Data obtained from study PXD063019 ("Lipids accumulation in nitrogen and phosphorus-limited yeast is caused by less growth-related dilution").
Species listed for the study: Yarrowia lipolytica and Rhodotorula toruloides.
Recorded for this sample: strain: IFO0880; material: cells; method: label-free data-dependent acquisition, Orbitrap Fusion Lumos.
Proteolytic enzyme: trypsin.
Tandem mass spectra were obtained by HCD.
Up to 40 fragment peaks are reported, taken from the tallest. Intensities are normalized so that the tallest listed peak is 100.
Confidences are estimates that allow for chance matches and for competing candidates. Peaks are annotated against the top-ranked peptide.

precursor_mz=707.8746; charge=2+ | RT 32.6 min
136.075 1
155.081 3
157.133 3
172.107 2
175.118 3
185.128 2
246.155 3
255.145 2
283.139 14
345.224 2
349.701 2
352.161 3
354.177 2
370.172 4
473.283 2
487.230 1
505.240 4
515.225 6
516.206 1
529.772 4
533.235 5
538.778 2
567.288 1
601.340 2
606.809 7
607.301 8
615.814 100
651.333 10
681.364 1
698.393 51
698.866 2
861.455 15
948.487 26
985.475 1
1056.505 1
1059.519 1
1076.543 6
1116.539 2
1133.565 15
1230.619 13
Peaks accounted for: 175.118 = y1+, 246.155 = y2+, 345.224 = y3+, 473.283 = y4+, 601.340 = y5+, 698.393 = y6+, 349.701 = y6++, 861.455 = y7+, 948.487 = y8+, 1076.543 = y9+, 538.778 = y9++, 1133.565 = y10+, 567.288 = y10++, 1230.619 = y11+, 615.814 = y11++, 651.333 = y12++, 185.128 = b2+, 681.364 = y6-NH3+, 1059.519 = y9-NH3+, 529.772 = y9-H2O++, 1116.539 = y10-NH3+, 606.809 = y11-H2O++, 607.301 = y11-NH3++, 157.133 = a2+, 698.866 = prec-H2O++, 155.081 = int. PG, 283.139 = int. PGQ, 354.177 = int. PQQ, 370.172 = int. PGQS, 533.235 = int. PGQSY, 136.075 = imm(Y)
Best hit: IAPGQSYPQQVAR (prob. 0.99)
Elemental formula: C62H99N19O19 | Theoretical neutral mass: 1413.7365 Da | Mass error: -1.3 ppm | Intensity explained: 94% | Cleavages seen: 12 of 12 | From protein: DNA helicase (FGENESH: predicted gene_2.97, A0A0K3C8U2) | Taxon: Rhodotorula toruloides | Neutral mass: 1413.735 Da | Order not fixed by the main ion series: none